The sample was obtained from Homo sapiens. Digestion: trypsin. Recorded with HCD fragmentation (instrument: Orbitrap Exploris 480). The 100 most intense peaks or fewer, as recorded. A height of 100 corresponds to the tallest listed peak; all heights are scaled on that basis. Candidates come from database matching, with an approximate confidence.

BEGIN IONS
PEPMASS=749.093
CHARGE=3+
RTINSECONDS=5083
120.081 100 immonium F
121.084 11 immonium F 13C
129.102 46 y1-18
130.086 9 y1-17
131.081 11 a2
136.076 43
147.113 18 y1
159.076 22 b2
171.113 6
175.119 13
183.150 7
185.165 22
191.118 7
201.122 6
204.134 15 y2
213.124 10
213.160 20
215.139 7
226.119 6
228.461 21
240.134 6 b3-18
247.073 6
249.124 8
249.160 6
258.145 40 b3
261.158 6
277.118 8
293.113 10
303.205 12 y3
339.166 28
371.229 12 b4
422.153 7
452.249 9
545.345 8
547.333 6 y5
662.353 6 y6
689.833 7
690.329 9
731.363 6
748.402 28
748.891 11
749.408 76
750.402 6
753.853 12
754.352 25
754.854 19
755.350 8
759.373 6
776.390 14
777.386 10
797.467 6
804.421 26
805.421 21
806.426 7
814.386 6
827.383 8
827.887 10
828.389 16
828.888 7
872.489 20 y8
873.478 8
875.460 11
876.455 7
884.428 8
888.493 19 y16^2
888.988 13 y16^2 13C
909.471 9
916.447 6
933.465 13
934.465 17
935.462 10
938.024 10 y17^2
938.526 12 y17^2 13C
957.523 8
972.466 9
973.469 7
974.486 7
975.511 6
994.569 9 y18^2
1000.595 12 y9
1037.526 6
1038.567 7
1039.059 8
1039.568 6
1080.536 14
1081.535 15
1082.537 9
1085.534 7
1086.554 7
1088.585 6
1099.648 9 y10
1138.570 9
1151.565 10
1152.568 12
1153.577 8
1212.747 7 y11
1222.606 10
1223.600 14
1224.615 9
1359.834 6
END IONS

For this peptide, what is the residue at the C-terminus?
Lysine, i.e. K.

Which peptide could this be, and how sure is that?
SAVLVSNSQFLVKPLDMIVGK, probability 99%

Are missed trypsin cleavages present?
No missed cleavages.

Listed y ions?
y1, y2, y3, y5, y6, y8, y9, y10, y11, y16, y17 and y18.

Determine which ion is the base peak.
m/z 120.081 is labelled immonium F, which refers to the immonium ion of phenylalanine.